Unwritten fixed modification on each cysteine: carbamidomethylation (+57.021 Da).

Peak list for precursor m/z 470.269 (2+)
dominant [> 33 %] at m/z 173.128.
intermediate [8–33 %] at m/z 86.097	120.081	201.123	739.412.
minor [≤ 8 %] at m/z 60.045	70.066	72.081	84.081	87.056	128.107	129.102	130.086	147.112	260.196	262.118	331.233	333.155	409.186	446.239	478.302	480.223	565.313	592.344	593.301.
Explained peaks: a1 60.045, immonium K-NH3 84.081, immonium L/I 86.097, immonium N 87.056, immonium F 120.081, y1-H2O 129.102, y1-NH3 130.086, y1 147.112, a2 173.128, b2 201.123, y2 260.196, FN internal 262.118, y3 331.233, NFA internal 333.155, FNF internal 409.186, NFAL internal 446.239, y4 478.302, FNFA internal 480.223, y5 592.344, y6 739.412
Ranking:
- SIFNFALK (0.99)
Modifications: none | Matched intensity: 97% | Backbone bonds with an ion: 6 of 7 | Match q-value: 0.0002 | Measured neutral mass: 938.523 Da | Residues whose order the peaks leave open: S1-I2

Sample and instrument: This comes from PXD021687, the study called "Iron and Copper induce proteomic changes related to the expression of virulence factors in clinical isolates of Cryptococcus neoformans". Source organism: Cryptococcus neoformans VNI. Sample details: strain: clinical isolate 2807 (VNI); material: cytoplasmic protein extract of yeast cells; medium: minimal medium. Digestion was done with trypsin. The data come from Q Exactive HF.